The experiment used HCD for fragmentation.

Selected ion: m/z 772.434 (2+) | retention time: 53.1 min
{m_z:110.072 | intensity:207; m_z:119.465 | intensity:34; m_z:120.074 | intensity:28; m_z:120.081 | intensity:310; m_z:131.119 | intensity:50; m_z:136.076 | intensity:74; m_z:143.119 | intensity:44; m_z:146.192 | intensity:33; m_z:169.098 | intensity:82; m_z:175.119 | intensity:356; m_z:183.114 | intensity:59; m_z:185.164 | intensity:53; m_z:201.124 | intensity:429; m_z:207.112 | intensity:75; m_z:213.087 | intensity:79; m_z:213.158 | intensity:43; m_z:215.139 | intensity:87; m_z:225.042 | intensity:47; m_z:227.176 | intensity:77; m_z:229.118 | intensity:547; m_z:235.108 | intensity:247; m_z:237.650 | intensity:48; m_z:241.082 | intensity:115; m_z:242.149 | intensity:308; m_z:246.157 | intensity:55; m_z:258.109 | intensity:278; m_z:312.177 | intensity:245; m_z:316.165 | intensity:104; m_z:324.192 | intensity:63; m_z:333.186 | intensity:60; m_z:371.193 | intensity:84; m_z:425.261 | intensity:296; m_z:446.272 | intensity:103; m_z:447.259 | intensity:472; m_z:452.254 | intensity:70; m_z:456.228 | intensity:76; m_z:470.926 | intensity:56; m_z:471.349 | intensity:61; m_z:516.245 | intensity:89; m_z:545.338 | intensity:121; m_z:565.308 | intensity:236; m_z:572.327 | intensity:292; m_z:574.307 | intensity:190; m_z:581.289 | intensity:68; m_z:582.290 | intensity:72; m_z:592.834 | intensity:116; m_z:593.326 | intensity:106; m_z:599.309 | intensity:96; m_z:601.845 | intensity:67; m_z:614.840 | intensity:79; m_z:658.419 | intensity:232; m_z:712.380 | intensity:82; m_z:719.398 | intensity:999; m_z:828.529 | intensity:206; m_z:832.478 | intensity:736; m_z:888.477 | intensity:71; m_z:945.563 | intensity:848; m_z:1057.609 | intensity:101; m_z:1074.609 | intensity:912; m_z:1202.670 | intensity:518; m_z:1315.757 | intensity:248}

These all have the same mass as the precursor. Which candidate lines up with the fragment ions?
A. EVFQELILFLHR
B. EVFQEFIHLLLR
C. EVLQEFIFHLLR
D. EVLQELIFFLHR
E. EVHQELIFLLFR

The answer is EVLQELIFFLHR, option D.

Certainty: almost certain, 99%
Identified fragments: [(110.072, "imm(H)"), (120.081, "imm(F)"), (175.119, "y1"), (185.164, "int. VL-CO"), (201.124, "a2"), (213.158, "int. VL"), (227.176, "int. LI"), (229.118, "b2"), (242.149, "int. LQ"), (258.109, "int. QE"), (312.177, "y2"), (324.192, "b3-H2O"), (371.193, "int. LQE"), (425.261, "y3"), (452.254, "b4-H2O"), (572.327, "y4"), (581.289, "b5-H2O"), (592.834, "y9-H2O++"), (593.326, "y9-NH3++"), (599.309, "b5"), (601.845, "y9++"), (712.380, "b6"), (719.398, "y5"), (832.478, "y6"), (945.563, "y7"), (1074.609, "y8"), (1202.670, "y9"), (1315.757, "y10")]
Likely also present: SFVPNMIGGASQADLAVLVISAR (3+, m/z 772.75): b2 235.108, y2 246.157, y3 333.186, y4 446.272, y5 545.338, y6 658.419, y8 828.529